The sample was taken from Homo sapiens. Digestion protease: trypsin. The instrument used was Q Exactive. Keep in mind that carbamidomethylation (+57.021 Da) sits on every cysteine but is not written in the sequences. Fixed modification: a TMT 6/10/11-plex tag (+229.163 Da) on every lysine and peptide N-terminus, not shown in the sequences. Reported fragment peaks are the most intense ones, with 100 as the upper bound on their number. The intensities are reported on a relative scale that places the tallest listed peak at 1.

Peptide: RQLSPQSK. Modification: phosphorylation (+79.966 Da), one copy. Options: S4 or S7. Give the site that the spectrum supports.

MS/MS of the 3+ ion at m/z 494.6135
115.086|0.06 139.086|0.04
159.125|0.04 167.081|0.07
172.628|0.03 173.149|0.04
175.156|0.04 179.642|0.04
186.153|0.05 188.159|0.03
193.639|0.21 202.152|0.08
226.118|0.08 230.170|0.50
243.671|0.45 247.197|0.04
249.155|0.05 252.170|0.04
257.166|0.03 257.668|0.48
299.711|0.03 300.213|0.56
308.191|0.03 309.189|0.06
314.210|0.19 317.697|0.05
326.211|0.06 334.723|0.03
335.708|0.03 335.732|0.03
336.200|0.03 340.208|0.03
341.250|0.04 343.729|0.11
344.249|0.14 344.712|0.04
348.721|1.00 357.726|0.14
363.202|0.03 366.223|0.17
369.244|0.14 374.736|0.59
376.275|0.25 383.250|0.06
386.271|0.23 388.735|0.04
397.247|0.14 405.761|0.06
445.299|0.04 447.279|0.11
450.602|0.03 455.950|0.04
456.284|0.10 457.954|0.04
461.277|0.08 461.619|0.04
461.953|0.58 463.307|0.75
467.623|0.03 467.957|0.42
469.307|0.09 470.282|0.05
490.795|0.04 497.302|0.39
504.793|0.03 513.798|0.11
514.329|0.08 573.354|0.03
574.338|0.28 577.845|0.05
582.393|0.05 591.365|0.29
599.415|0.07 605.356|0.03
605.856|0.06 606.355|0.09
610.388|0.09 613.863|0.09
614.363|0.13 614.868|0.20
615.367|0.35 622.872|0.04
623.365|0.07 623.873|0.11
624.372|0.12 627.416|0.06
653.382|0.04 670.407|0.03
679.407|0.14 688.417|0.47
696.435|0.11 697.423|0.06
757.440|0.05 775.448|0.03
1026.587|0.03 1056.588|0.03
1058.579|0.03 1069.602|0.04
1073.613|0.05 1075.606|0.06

Modification site S4, peptide RQLS[Phospho]PQSK. Placement on S4 fits y2 at 463.307, y3 at 591.365 and y4 at 688.417; placement on S7 does not.

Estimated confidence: almost certain
Fragment matches: 193.639: b1++; 226.118: int PQ; 230.170: cleaved tag; 249.155: b2-NH3++; 257.668: b2++; 314.210: b3++; 335.708: y4-H2O++; 336.200: y4-NH3++; 344.712: y4++; 348.721: b4-H3PO4++; 376.275: y1; 386.271: b1; 397.247: b5-H3PO4++; 445.299: y2-H2O; 461.277: b6-H3PO4++; 461.953: p-H3PO4+++; 463.307: y2; 497.302: b2-NH3; 504.793: b7-H3PO4++; 514.329: b2; 573.354: y3-H2O; 574.338: y3-NH3; 591.365: y3; 599.415: a3; 610.388: b3-NH3; 627.416: b3; 670.407: y4-H2O; 688.417: y4; 696.435: b4-H3PO4; 757.440: y5-H3PO4